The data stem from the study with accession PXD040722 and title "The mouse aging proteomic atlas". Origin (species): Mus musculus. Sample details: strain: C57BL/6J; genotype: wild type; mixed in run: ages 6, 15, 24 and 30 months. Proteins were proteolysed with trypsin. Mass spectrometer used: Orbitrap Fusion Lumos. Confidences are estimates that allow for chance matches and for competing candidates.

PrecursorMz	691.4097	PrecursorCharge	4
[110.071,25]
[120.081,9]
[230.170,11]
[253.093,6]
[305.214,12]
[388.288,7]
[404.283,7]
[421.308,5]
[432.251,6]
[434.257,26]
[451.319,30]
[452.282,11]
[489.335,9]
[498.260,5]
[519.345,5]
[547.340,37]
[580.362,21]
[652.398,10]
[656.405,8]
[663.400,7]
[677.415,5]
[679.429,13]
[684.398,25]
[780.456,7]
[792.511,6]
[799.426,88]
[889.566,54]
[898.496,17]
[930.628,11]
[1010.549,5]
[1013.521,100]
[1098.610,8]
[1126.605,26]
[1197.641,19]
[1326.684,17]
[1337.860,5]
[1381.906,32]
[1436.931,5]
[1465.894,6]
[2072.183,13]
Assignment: not identified
Observed mass: 2761.610 Da